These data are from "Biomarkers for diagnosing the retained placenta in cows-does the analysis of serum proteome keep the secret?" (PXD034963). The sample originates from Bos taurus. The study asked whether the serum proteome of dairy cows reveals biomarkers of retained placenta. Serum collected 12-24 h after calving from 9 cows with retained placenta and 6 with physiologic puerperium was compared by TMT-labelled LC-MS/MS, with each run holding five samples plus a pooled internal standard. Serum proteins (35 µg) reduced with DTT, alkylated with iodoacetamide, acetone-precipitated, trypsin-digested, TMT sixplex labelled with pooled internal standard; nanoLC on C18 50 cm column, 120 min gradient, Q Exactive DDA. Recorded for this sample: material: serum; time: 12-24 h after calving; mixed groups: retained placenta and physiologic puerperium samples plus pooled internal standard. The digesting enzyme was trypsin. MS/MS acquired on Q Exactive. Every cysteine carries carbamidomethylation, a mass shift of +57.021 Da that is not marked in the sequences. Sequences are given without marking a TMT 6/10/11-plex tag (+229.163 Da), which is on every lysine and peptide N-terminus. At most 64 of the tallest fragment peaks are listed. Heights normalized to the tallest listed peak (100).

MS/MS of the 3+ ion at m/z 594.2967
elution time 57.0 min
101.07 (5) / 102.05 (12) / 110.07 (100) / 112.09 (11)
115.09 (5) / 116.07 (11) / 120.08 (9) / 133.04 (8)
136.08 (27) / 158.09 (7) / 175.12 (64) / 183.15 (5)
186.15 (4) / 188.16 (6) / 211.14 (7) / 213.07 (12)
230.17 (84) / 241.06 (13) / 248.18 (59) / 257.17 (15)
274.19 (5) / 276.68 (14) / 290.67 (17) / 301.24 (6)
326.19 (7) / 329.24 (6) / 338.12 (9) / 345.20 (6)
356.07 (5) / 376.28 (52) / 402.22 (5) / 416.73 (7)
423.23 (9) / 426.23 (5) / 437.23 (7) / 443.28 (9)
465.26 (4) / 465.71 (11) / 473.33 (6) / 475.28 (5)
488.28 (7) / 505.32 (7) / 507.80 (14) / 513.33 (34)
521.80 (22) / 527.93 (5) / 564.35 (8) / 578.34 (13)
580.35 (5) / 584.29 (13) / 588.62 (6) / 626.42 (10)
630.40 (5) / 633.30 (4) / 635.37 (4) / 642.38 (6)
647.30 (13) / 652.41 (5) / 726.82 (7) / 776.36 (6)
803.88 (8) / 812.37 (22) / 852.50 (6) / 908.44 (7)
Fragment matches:
175.12 y1+
488.28 y4+
465.71 y8++
726.82 y14++
329.24 b1+
443.28 b3+
290.67 b4++
326.19 b5++
426.23 b7++
647.30 b11++
803.88 b14++
158.09 y1-NH3+
301.24 a1+
588.62 prec-NH3+++
102.05 imm. E
110.07 imm. H
112.09 imm. R-NH3
136.08 imm. Y
230.17 tag ion
Candidate: VGGHAAEYGAEALER plus a sodium ion in place of a proton (+21.982 Da), site not determined
P(correct): 0.90
Measured neutral mass: 1779.868 Da